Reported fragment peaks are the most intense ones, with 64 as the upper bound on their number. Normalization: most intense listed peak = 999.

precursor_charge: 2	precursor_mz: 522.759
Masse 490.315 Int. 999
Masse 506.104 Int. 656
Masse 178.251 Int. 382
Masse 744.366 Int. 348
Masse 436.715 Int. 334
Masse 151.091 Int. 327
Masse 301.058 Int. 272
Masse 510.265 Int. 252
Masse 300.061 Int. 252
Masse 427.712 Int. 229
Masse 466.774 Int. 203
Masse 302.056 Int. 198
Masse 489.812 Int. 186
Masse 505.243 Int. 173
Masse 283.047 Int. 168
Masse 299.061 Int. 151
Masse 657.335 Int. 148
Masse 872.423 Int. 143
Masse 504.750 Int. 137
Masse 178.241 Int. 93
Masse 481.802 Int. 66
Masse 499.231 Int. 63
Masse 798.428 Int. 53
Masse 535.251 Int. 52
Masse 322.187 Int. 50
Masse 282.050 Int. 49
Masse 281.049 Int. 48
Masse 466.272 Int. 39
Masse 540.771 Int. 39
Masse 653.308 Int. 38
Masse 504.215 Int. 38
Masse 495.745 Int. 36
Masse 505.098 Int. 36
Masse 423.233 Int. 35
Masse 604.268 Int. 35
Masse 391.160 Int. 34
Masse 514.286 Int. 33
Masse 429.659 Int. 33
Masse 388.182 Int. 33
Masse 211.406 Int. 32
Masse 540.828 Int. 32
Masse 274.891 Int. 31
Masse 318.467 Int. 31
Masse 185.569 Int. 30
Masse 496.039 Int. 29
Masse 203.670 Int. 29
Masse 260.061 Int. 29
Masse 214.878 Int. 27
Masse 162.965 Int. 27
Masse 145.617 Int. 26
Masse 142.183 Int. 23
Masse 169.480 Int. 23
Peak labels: 322.187: y2 | 423.233: y3 | 510.265: y4 | 657.335: y5 | 744.366: y6 | 872.423: y7 | 436.715: y7^2 | 388.182: b4 | 535.251: b5 | 427.712: y7-H2O^2 | 604.268: b6-H2O
Proposed peptide: ATQSFSTFR [very strong, 99%]
Modified residues: none
Formula: C46H69N13O15
Calculated monoisotopic mass: 1043.5036 Da
Intensity explained: 24%
Backbone bonds with an ion: 6 of 8
Protein: Cullin-7 (CUL7, Q14999)
Protein positions: 1690-1698
Protein's organism: Homo sapiens
Residues the ladder does not order: A1-T2, F8-R9

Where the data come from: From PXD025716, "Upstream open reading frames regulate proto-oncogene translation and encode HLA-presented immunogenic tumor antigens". The sample originates from Homo sapiens. The sample: material: CD34-enriched hematopoietic progenitor cells from mobilized blood; clinical group: benign (no hematological malignancy); extract: HLA class I peptides (W6/32 immunoaffinity); method: nano-LC-MS/MS, Orbitrap Fusion Lumos, CID, positive. The experiment did not involve protease digestion of the sample. Fragmentation type: CID.